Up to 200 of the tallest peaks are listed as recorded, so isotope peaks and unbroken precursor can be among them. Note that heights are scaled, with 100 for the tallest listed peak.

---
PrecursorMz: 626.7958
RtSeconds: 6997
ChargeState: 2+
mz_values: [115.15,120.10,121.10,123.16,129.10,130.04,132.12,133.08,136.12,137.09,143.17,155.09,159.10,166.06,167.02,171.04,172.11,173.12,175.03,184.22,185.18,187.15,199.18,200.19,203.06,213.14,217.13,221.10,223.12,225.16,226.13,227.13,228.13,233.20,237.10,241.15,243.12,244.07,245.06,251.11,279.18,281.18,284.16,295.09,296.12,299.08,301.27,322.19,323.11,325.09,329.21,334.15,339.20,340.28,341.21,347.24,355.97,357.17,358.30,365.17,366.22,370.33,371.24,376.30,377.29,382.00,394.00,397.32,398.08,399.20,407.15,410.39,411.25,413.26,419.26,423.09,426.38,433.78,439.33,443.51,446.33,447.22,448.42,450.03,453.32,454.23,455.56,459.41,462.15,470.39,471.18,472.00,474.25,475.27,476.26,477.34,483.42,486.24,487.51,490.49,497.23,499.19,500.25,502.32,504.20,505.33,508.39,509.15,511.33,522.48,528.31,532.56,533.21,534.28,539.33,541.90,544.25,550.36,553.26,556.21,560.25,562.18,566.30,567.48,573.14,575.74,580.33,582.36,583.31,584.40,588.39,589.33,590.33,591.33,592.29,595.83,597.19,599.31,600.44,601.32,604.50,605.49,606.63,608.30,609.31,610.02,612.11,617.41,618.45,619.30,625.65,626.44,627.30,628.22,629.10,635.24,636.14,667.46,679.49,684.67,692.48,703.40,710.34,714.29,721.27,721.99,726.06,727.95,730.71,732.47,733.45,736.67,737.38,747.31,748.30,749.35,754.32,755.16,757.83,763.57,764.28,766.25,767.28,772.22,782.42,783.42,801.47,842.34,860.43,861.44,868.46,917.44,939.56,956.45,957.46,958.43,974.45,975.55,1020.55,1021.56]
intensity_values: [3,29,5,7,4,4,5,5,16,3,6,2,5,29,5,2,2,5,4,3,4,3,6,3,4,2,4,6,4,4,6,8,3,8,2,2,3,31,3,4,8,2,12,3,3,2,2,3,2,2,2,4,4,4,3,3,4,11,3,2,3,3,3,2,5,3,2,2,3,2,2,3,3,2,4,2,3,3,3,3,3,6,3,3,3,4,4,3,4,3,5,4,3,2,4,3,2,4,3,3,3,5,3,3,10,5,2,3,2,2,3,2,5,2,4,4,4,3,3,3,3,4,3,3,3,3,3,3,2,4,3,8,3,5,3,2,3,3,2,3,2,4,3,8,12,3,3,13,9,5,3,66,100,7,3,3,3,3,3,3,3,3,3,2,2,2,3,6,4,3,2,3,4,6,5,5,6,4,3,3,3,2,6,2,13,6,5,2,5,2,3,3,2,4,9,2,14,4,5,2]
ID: DQLNPGEYGLF
How sure: 0.99
Lower-ranked matches: none found
Chemical formula: C57H81N13O19 | Monoisotopic mass: 1251.5772 Da | Precursor neutral mass: 1251.577 Da | Specificity: one end was not made by the enzyme | Order taken from the database: D1-Q2, P5-E7
Ions assigned: immonium F 120.10 | immonium Y 136.12 | y1 166.06 | b2 244.07 | y2 279.18 | a3 329.21 | b3-H2O 339.20 | b3 357.17 | b3 isotope 358.30 | b4-NH3 454.23 | b4 471.18 | y4 499.19 | b6-NH3 608.30 | parent-H2O 2+ 617.41 | b7 754.32 | y7 782.42 | y7 isotope 783.42 | b8 917.44 | b9-H2O 956.45 | b9 974.45 | b9 isotope 975.55

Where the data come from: Proteins were subjected to digestion with trypsin. MS/MS on Orbitrap Fusion, fragmentation by HCD. Low-resolution MS/MS; allow 0.5 m/z on fragment masses.